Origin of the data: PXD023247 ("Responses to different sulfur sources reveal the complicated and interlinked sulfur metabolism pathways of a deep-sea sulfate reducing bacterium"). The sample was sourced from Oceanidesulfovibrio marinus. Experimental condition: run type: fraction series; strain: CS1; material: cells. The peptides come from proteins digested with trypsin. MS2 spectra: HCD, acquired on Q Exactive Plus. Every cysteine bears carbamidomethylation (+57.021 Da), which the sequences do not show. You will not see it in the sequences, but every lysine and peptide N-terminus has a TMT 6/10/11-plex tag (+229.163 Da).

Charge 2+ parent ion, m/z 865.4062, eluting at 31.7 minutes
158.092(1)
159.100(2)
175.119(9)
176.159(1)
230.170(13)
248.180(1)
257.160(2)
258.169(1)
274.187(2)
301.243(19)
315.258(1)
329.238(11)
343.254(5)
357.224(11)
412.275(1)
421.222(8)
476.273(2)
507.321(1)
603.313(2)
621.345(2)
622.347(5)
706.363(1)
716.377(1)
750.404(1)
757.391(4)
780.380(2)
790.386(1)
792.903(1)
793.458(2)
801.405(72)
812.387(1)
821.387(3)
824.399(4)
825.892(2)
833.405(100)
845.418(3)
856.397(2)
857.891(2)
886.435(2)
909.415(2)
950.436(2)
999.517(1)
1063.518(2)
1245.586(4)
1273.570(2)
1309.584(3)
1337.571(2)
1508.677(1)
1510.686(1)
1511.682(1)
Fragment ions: 833.405: parent-CH4SO^2; 301.243: a1; 230.170: cleaved tag; 329.238: b1; 357.224: y3-CH4SO; 175.119: y1; 421.222: y3; 757.391: b5-CH4SO; 1245.586: b9-CH4SO; 845.418: y7-CH4SO; 821.387: b5; 1309.584: b9; 909.415: y7; 950.436: b6; 1337.571: y11-CH4SO; 257.160: y2-NH3; 780.380: y6; 886.435: b6-CH4SO; 1063.518: b7; 856.397: parent-H2O^2; 476.273: b2; 274.187: y2; 412.275: b2-CH4SO; 999.517: b7-CH4SO; 158.092: y1-NH3; 716.377: y6-CH4SO; 706.363: b4
Candidate peptides: {"VM[+15.9949]TEDEIMDM[+15.9949]VR": 0.99}
Elemental formula: C67[13C]4H121N16[15N]O26S3
Precursor error: +2.5 ppm
Organism: Oceanidesulfovibrio marinus
Observed mass: 1728.798 Da